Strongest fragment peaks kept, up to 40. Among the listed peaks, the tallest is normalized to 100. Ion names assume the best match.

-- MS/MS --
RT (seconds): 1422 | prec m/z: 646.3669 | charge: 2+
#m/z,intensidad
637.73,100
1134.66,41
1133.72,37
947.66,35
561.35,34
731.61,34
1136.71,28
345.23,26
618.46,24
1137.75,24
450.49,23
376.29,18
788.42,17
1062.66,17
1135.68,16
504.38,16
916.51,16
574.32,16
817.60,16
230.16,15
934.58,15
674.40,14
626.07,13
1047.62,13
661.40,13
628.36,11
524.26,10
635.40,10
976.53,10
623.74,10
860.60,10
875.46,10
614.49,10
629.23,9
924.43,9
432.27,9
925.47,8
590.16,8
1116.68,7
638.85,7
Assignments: 376.29 y1 +K(tmt) | 504.38 y2 +Q | 618.46 y3 +N | 731.61 y4 +L | 860.60 y5 +E | 947.66 y6 +S | 345.23 b1 +(tmt)-D | 432.27 b2 +S | 561.35 b3 +E | 674.40 b4 +L | 788.42 b5 +N | 916.51 b6 +Q | 637.73 precursor-H2O²⁺
Plausible peptides:
1) (tmt)-DSELNQK(tmt)	99%
Mods: a TMT 6/10/11-plex tag on the N-terminus and a TMT 6/10/11-plex tag on K7
Mass error: +0.6 ppm
Explained intensity: 47%
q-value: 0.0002
Organism: Homo sapiens
Order not shown by the fragments: none

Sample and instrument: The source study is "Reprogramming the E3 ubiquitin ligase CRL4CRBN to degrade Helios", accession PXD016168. Sampled organism(s): Homo sapiens. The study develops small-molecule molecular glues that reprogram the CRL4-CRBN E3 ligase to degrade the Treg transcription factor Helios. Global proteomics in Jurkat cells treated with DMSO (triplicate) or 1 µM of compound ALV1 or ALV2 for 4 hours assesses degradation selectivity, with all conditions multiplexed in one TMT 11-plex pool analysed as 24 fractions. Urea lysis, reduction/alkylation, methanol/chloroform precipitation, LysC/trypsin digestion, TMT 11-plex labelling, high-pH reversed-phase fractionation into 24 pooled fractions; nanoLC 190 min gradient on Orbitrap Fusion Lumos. Sample conditions: run type: fraction series; strain: Jurkat; material: cells; health: T-cell acute lymphoblastic leukemia cell line; time: 4 hours; tmt channels: vehicle (DMSO) x3, ALV1 1 µM, ALV2 1 µM; fraction: 18. Cleavage enzyme: trypsin. Instrument: Orbitrap Fusion Lumos, CID. Expect fragment mass errors of up to 0.5 m/z.